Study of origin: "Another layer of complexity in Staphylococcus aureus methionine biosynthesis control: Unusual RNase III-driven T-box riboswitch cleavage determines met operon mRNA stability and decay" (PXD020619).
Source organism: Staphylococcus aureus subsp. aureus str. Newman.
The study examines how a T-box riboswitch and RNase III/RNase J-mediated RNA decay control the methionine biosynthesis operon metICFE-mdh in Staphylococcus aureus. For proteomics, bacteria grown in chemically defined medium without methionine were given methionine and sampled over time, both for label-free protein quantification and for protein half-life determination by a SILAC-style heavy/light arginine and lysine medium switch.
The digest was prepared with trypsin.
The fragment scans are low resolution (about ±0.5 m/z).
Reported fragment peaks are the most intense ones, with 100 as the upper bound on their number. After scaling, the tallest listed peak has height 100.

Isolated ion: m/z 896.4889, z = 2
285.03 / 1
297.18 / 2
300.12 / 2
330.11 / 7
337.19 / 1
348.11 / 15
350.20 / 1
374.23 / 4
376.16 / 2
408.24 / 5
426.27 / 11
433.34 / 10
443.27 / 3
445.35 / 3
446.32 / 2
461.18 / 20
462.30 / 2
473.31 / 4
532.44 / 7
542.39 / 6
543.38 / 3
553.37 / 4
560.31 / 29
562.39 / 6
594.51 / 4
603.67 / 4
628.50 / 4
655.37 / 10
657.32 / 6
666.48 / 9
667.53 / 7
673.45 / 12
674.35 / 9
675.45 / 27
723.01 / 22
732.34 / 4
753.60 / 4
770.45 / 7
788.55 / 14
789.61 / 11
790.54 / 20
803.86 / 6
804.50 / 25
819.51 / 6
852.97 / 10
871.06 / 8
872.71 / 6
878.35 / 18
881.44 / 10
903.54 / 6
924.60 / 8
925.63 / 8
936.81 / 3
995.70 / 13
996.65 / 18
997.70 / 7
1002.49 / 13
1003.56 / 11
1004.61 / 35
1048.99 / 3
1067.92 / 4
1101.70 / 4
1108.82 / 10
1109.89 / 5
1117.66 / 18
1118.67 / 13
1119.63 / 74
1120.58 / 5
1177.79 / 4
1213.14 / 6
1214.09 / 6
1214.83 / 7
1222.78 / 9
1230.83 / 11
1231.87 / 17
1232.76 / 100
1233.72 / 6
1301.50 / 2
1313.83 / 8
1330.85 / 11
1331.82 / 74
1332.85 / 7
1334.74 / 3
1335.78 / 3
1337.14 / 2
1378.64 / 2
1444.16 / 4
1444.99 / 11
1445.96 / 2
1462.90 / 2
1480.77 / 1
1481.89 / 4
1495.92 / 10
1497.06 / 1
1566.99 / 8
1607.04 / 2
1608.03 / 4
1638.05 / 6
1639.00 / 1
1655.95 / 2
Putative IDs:
  SPYIVLDDVDIK[Label:13C(6)15N(2)]EAAK[Label:13C(6)15N(2)]	0.99
Mods: a heavy SILAC label on K12 and a heavy SILAC label on K16; Precursor mass error: -0.2 ppm; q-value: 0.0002; Protein's organism: Staphylococcus aureus; Measured neutral mass: 1790.963 Da; Order taken from the database: none
What each peak is: y11 = 1232.76; y12 = 1331.82; y10 = 1119.63; y9 = 1004.61; b5 = 560.31; y6 = 675.45; y14^2+ = 804.50; y13^2+ = 723.01; b4 = 461.18; y7 = 790.54; b10 = 1117.66; b3 = 348.11; b7 = 788.55; b9 = 1002.49; b10 M+1 = 1118.67; b6 = 673.45; y13 = 1444.99; b11 = 1230.83; y4 = 426.27; y15^2+ = 852.97; b13 = 1495.92; b6-18 = 655.37; a4 = 433.34; y12^2+ = 666.48; b14 = 1566.99; y12-18 = 1313.83; y12 M+1 = 1332.85; b3-18 = 330.11; a5 = 532.44; y11-18 = 1214.83; b7-18 = 770.45; y11 M+1 = 1233.72; b8 = 903.54; b5-18 = 542.39; y8-17 = 872.71; b15 = 1638.05; y5 = 562.39; y10 M+1 = 1120.58; y4-18 = 408.24; y14 = 1608.03; y10-18 = 1101.70; b4-18 = 443.27; y8^2+ = 445.35; y3 = 297.18; b4 M+1 = 462.30; y13 M+1 = 1445.96; b15 M+1 = 1639.00; b13 M+1 = 1497.06